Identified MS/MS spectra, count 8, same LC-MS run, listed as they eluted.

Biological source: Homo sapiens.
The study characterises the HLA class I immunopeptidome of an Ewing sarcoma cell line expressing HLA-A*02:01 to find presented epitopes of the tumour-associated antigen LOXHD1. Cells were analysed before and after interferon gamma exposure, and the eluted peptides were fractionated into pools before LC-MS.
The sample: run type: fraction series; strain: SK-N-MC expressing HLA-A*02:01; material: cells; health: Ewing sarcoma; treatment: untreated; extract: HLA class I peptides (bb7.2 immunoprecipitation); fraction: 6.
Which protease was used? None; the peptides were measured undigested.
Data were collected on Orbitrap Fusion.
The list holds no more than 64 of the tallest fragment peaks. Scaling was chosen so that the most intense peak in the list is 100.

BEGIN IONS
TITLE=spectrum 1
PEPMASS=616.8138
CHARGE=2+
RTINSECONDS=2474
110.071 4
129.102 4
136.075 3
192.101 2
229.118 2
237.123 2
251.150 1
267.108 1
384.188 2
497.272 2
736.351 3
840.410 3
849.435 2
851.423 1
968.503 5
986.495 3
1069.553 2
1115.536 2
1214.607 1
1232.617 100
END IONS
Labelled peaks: Imm-H at 110.07, Imm-Y at 136.08, y2-H2O at 229.12, a2 at 237.12, y3 at 384.19, y4 at 497.27, b6 at 736.35, y7 at 840.41, b7 at 849.44, y8 at 968.50, b8 at 986.50, y9 at 1069.55, b9 at 1115.54, precursor at 1232.62
Leading candidate: YTKDIDIHEV (0.99)
Error: +3.7 ppm | From protein: Heterogeneous nuclear ribonucleoprotein U (HNRNPU, Q00839) | Position in protein: 350-359 | Order not fixed by the main ion series: D4-D6

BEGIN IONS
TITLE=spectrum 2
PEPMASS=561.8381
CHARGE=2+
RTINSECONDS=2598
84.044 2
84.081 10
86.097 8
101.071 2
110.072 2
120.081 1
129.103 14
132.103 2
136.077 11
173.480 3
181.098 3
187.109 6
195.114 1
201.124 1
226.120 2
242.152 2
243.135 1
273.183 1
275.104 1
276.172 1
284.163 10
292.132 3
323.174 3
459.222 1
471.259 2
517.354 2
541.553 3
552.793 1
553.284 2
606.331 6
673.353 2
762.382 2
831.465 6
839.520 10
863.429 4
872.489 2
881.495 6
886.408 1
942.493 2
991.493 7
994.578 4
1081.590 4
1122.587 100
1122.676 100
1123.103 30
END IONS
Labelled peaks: Imm-Q-NH3 at 84.04, Imm-K-NH3 at 84.08, Imm-L/I at 86.10, Imm-Q at 101.07, Imm-F at 120.08, y2 at 187.11, y3 at 284.16, b4 at 517.35, y6 at 606.33, b7 at 839.52, y8 at 881.50, y9 at 994.58, precursor at 1122.68
Leading candidate: KLFKPPQPPA (0.90)
Error: +1.7 ppm | From protein: Eukaryotic translation initiation factor 3 subunit H (EIF3H, O15372) | Position in protein: 303-312 | Order not fixed by the main ion series: F3-K4, P5-Q7, P9-A10
Looks chimeric with: YQNDKITQL, charge 2, m/z 561.79; its peaks: y1 at 132.10, b2 at 292.13, b6 at 762.38, y7 at 831.47, b7 at 863.43, b8 at 991.49

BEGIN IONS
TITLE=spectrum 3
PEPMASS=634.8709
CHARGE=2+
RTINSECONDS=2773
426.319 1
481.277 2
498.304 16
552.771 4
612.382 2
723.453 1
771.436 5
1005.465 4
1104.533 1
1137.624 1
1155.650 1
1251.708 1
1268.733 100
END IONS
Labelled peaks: b4-NH3 at 481.28, b4 at 498.30, b6 at 723.45, y7 at 771.44, b10 at 1137.62, precursor at 1268.73
Leading candidate: RILDPKTAQNL (0.90)
Error: +1.9 ppm | From protein: Protein diaphanous homolog 2 (DIAPH2, O60879) | Position in protein: 707-717 | Order not fixed by the main ion series: R1-D4, P5-K6, T7-N10

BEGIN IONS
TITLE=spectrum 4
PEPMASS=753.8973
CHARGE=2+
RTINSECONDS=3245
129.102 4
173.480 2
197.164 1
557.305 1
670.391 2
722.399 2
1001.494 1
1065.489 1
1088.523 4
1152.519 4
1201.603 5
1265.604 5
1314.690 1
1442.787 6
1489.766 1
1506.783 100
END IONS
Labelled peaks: y5-CH4SO at 557.31, y6-CH4SO at 670.39, y9-CH4SO at 1001.49, y9 at 1065.49, y10-CH4SO at 1088.52, y10 at 1152.52, y11-CH4SO at 1201.60, y11 at 1265.60, y12-CH4SO at 1314.69, precursor at 1506.78
Leading candidate: KLLSSEDIEGM(+15.99)RL (0.90)
Error: +2.7 ppm | From protein: Methionine aminopeptidase 1 (METAP1, P53582) | Position in protein: 129-141 | Order not fixed by the main ion series: K1-L2, S5-L13

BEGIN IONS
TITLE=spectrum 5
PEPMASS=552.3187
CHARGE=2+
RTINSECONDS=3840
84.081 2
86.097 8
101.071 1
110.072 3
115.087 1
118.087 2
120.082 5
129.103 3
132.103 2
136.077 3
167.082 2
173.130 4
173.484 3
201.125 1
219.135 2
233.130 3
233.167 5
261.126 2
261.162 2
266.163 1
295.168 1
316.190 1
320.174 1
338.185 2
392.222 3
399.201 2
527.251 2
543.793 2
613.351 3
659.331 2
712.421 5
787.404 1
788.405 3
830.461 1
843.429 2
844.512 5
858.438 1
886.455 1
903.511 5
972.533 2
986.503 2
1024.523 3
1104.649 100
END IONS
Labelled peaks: Imm-K-NH3 at 84.08, Imm-L/I at 86.10, Imm-H at 110.07, Imm-F at 120.08, y1 at 132.10, Imm-Y at 136.08, a2 at 173.13, b2 at 201.13, y2 at 295.17, b3-H2O at 320.17, b3 at 338.19, y3 at 392.22, b5 at 613.35, b6 at 712.42, y7 at 903.51, b8 at 972.53
Leading candidate: SIHKFVPYL (0.99)
Error: +4.8 ppm | From protein: Inosine-5'-monophosphate dehydrogenase 2 (IMPDH2, P12268) | Position in protein: 452-460 | Order not fixed by the main ion series: S1-I2, K4-F5
Looks chimeric with: FLPTEAQAQV, charge 2, m/z 552.29; its peaks: y1 at 118.09, b2 at 261.16, b7 at 787.40, y8 at 843.43, b8 at 858.44, b9 at 986.50

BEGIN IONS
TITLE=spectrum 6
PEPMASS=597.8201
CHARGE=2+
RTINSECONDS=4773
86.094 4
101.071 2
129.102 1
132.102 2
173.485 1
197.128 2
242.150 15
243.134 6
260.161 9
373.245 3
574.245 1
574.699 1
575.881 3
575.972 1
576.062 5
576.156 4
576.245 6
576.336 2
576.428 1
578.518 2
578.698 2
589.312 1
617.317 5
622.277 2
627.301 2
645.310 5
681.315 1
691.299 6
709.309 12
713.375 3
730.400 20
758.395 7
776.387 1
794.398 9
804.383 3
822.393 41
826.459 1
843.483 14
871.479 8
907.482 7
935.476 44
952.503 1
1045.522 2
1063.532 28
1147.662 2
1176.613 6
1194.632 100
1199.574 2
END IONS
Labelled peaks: Imm-Q at 101.07, y1 at 132.10, y2-H2O at 242.15, y2-NH3 at 243.13, y2 at 260.16, y3 at 373.25, b6 at 622.28, b7-CH4SO at 645.31, a7 at 681.32, b7-H2O at 691.30, b7 at 709.31, b8-CH4SO at 758.40, a8 at 794.40, b8-H2O at 804.38, b8 at 822.39, b9-CH4SO at 871.48, a9 at 907.48, b9 at 935.48, b10-H2O at 1045.52, b10 at 1063.53, precursor at 1194.63
Leading candidate: RM(+15.99)GGFGSIIQL (0.99)
Error: +2.5 ppm | From protein: tRNA (adenine(58)-N(1))-methyltransferase non-catalytic subunit TRM6 (TRMT6, Q9UJA5) | Position in protein: 220-230 | Order not fixed by the main ion series: R1-G6

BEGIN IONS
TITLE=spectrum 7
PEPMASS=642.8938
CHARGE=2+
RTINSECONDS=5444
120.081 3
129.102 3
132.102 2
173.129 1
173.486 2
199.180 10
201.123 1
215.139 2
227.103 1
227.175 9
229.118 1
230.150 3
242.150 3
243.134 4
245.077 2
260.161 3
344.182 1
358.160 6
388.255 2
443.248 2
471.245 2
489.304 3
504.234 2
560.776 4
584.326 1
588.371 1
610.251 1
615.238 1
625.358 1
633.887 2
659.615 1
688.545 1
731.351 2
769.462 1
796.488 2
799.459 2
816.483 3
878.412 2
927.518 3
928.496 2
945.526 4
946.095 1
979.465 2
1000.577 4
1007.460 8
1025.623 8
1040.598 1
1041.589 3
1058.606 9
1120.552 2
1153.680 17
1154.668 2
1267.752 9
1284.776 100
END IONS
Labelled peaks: y1 at 132.10, a2 at 199.18, b2 at 227.18, y2-H2O at 242.15, y2-NH3 at 243.13, y2 at 260.16, int. LED at 358.16, y3 at 388.26, int. LLED at 471.25, y4 at 489.30, b5 at 584.33, y5 at 588.37, precursor-H2O++ at 633.89, b7 at 796.49, y7-NH3 at 799.46, y7 at 816.48, y8-H2O at 927.52, y8-NH3 at 928.50, y8 at 945.53, b9 at 1025.62, y9-H2O at 1040.60, y9-NH3 at 1041.59, y9 at 1058.61, b10 at 1153.68, y10-NH3 at 1154.67, precursor at 1284.78
Leading candidate: ILLEDIVTKQL (0.99)
Error: +2.3 ppm | From protein: Huntingtin (HTT, P42858) | Position in protein: 1750-1760 | Order not fixed by the main ion series: none

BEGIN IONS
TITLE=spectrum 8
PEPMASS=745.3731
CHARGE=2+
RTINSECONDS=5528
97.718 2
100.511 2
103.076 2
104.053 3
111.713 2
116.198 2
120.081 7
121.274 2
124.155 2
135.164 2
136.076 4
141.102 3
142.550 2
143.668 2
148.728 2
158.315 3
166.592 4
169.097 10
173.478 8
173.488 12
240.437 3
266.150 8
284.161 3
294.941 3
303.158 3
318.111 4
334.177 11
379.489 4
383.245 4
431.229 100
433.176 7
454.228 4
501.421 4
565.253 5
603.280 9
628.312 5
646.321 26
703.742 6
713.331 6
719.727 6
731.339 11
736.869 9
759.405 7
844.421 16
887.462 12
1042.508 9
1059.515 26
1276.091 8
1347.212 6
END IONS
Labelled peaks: Imm-M at 104.05, Imm-F at 120.08, int. PA-CO at 141.10, int. PA at 169.10, int. PPA at 266.15, int. MEG at 318.11, y3 at 334.18, y4 at 431.23, b4 at 433.18, b6 at 603.28, y7-H2O at 628.31, y7 at 646.32, b8-H2O at 713.33, b8 at 731.34, y8 at 759.41, b9 at 844.42, y10 at 887.46, b12 at 1059.52
Leading candidate: ATMEGIGAIGGTPPAF (0.90)
Error: +2.3 ppm | From protein: Non-POU domain-containing octamer-binding protein (NONO, Q15233) | Position in protein: 439-454 | Order not fixed by the main ion series: A1-E4, G5-I6, G7-A8, G10-T12, P14-F16